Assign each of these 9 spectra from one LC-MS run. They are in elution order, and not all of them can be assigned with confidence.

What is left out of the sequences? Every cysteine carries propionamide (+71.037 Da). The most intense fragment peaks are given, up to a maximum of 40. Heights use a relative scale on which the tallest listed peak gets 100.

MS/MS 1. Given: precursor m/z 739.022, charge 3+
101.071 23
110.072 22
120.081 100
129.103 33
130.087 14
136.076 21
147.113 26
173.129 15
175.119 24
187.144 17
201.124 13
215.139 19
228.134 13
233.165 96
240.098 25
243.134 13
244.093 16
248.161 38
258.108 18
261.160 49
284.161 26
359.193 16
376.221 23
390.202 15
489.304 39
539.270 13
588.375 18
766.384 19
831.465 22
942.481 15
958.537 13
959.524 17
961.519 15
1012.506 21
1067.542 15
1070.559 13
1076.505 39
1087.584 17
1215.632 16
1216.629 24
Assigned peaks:
* 101.07 = a1
* 110.07 = immonium H
* 120.08 = immonium F
* 129.10 = y1-H2O
* 130.09 = y1-NH3
* 136.08 = immonium Y
* 147.11 = y1
* 248.16 = y2
* 1067.54 = y10
Match: QGFTGSQGTFHSEQAIAYGTK
Probability correct: 0.60
Other possibilities: nothing close

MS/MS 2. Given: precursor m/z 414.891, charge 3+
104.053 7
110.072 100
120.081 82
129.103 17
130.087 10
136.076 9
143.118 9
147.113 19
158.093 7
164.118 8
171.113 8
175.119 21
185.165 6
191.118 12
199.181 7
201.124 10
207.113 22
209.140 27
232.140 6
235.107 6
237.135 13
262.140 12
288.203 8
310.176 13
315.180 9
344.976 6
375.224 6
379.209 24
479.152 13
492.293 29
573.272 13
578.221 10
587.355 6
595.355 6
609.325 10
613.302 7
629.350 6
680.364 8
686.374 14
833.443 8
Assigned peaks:
* 110.07 = immonium H
* 120.08 = immonium F
* 143.12 = int. VA-CO
* 158.09 = y1-NH3
* 171.11 = int. VA
* 175.12 = y1
* 209.14 = a2
* 232.14 = y2
* 237.14 = b2
* 315.18 = y5++
* 379.21 = y3
* 492.29 = y4
* 629.35 = y5
* 686.37 = y6
* 833.44 = y7
Match: HVATFGHLFGR picked at isotope +1
Probability correct: 0.99
Other possibilities: nothing close
Intensity explained: 59%
Cleavages seen: 8 of 10
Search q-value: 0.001

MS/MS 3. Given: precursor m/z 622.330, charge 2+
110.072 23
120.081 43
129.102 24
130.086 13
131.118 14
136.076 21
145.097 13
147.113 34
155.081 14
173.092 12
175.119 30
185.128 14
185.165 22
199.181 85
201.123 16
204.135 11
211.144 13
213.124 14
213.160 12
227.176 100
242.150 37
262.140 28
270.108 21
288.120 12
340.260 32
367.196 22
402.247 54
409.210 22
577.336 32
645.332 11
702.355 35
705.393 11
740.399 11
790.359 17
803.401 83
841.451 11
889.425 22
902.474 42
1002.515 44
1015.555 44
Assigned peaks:
* 129.10 = y1-H2O
* 130.09 = y1-NH3
* 136.08 = immonium Y
* 145.10 = a2
* 147.11 = y1
* 155.08 = b2-H2O
* 173.09 = b2
* 204.14 = y2
* 270.11 = b3-H2O
* 288.12 = b3
* 367.20 = y3
* 577.34 = y5
* 740.40 = y6
* 841.45 = y7
Match: ATDLTYPLYGK picked at isotope +2
Probability correct: 0.99
Other possibilities: nothing close
Intensity explained: 22%
Cleavages seen: 8 of 10
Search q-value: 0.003

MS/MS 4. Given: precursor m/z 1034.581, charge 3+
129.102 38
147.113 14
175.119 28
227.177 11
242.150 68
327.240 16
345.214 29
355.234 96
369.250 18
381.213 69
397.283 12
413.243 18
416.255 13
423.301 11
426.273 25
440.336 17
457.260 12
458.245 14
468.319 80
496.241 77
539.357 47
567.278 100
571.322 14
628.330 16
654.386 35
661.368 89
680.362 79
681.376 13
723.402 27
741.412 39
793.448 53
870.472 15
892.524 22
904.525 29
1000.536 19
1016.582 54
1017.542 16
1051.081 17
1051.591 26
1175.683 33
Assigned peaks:
* 129.10 = y1-H2O
* 147.11 = y1
* 345.21 = y3
* 416.26 = y4
* 793.45 = y15-NH3++
* 1000.54 = b9
* 1051.08 = y20++
* 1051.59 = y20++ 13C
* 1175.68 = y11
Match: KILEVSNTDPTATQLEGKPLADHLLAPTK picked at isotope +1
Probability correct: 0.60
Other possibilities: nothing close

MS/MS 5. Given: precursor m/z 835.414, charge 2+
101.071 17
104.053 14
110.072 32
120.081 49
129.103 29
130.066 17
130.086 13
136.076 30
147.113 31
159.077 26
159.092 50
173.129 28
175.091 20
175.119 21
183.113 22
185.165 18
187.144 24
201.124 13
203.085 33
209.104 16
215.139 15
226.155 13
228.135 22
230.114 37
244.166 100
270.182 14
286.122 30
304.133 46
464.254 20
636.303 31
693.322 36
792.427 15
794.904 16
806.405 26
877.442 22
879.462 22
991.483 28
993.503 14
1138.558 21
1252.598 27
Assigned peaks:
* 104.05 = immonium M
* 120.08 = immonium F
* 129.10 = y1-H2O
* 130.09 = y1-NH3
* 136.08 = immonium Y
* 147.11 = y1
* 175.09 = a2
* 187.14 = int. TL-CO
* 203.09 = b2
* 215.14 = int. TL
* 226.16 = y2-H2O
* 228.14 = int. LN
* 244.17 = y2
* 286.12 = b3-H2O
* 304.13 = b3
* 464.25 = y4
* 636.30 = y6
* 693.32 = y7
* 806.41 = y8
* 877.44 = y9
* 991.48 = y10
* 1138.56 = y11
* 1252.60 = y12
Match: MATLNFNALGGDGYPK picked at isotope +1
Probability correct: 0.99
Other possibilities: nothing close
Intensity explained: 64%
Cleavages seen: 12 of 15
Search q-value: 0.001

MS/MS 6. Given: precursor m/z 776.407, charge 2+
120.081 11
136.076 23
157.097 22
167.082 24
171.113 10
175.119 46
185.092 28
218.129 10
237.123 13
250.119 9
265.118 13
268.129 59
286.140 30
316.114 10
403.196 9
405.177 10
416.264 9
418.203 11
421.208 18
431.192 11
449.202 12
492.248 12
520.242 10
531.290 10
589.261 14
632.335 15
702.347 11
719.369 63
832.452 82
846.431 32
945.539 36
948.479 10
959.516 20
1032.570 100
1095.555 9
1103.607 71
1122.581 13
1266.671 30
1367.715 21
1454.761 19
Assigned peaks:
* 136.08 = immonium Y
* 157.10 = a2
* 167.08 = b2-H2O
* 175.12 = y1
* 185.09 = b2
* 237.12 = int. TY-CO
* 265.12 = int. TY
* 268.13 = b3-H2O
* 286.14 = b3
* 418.20 = y3
* 421.21 = a4
* 431.19 = b4-H2O
* 449.20 = b4
* 492.25 = a5
* 520.24 = b5
* 531.29 = y4
* 589.26 = b6-H2O
* 632.34 = y5
* 702.35 = b7-H2O
* 719.37 = y6
* 832.45 = y7
* 945.54 = y8
* 1032.57 = y9
* 1103.61 = y10
* 1266.67 = y11
* 1367.72 = y12
* 1454.76 = y13
Match: PSTYASIISTIQDR
Probability correct: 0.99
Other possibilities: nothing close
Intensity explained: 83%
Cleavages seen: 12 of 13
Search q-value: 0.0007

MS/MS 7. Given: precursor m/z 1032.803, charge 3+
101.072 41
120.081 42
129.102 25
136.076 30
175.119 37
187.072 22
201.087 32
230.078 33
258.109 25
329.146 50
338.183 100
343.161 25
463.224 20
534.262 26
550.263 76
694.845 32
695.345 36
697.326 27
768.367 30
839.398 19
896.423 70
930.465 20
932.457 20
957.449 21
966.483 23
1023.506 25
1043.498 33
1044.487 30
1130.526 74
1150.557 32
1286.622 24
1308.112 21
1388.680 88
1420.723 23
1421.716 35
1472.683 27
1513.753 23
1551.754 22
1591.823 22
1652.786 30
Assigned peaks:
* 101.07 = immonium Q
* 120.08 = b2-H2O++
* 136.08 = immonium Y
* 175.12 = y1
* 230.08 = int. GDG
* 343.16 = int. GEGV
* 463.22 = y4
* 534.26 = y5
* 697.33 = y6
* 768.37 = y7
* 839.40 = y8
* 896.42 = y9
* 957.45 = b9
* 1043.50 = y10
* 1044.49 = b10
* 1130.53 = y11
* 1286.62 = y13
* 1308.11 = b26-H2O++
* 1472.68 = y15
Match: KQN(+0.98)GDGWGISSTYDIGEGVSFGAAYASSNR picked at isotope +1
Probability correct: 0.85
Other possibilities: nothing close
Intensity explained: 45%
Cleavages seen: 13 of 29

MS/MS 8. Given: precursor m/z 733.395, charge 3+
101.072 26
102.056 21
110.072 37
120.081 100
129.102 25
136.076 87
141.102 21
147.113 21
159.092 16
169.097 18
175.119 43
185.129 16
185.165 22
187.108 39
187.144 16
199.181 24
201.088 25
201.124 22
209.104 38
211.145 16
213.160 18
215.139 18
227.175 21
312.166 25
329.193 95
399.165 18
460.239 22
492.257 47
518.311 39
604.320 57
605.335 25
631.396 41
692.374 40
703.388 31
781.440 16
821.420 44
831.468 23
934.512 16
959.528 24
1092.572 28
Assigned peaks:
* 101.07 = immonium Q
* 102.06 = immonium E
* 110.07 = immonium H
* 120.08 = immonium F
* 136.08 = immonium Y
* 141.10 = int. AP-CO
* 169.10 = int. AP
* 175.12 = y1
* 185.13 = int. IA
* 185.17 = int. LV-CO
* 187.14 = int. TL-CO
* 201.09 = int. AE
* 201.12 = int. SL
* 209.10 = b2
* 211.15 = int. PL
* 213.16 = int. LV
* 215.14 = int. TL
* 312.17 = y3-NH3
* 329.19 = y3
* 492.26 = y4
* 518.31 = b5
* 605.34 = y5
* 631.40 = b6
* 692.37 = y6
* 821.42 = y7
* 831.47 = b8
* 934.51 = y8
* 959.53 = b9
* 1092.57 = y10
Match: HAPLVIAEQFGTLESLYPGR
Probability correct: 0.99
Other possibilities: nothing close
Intensity explained: 77%
Cleavages seen: 13 of 19
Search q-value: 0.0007

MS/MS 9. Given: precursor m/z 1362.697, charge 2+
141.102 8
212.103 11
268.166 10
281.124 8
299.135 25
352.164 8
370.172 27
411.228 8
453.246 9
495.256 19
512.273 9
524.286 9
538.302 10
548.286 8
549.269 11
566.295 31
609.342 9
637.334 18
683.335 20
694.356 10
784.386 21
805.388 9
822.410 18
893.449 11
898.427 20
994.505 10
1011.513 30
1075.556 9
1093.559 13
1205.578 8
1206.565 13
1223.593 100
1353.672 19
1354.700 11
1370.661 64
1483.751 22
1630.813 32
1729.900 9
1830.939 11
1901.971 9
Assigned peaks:
* 141.10 = a2
* 212.10 = int. PN
* 268.17 = int. PVA
* 281.12 = int. PNS-H2O
* 299.14 = int. PNS
* 352.16 = b4-H2O
* 370.17 = b4
* 411.23 = y3
* 453.25 = int. PVAGQ
* 495.26 = int. PNSPV
* 512.27 = y4
* 524.29 = int. PVAGQA
* 538.30 = a6
* 548.29 = b6-H2O
* 549.27 = b6-NH3
* 566.30 = b6
* 637.33 = b7
* 683.34 = y6
* 694.36 = b8
* 784.39 = y7
* 805.39 = b9-NH3
* 822.41 = b9
* 893.45 = b10
* 898.43 = y8
* 994.51 = b11
* 1011.51 = y9
* 1075.56 = b12-H2O
* 1093.56 = b12
* 1205.58 = y11-H2O
* 1206.57 = y11-NH3
* 1223.59 = y11
* 1353.67 = p-NH3++
* 1370.66 = y12
* 1483.75 = y13
* 1630.81 = y14
* 1729.90 = y15
* 1830.94 = y16
* 1901.97 = y17
Match: APNSPVAGQATVFIFPDLNTGNTTYK picked at isotope +1
Probability correct: 0.99
Other possibilities: nothing close
Intensity explained: 97%
Cleavages seen: 17 of 25
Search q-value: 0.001

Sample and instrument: Protease for the digest: trypsin. Spectra from Q Exactive.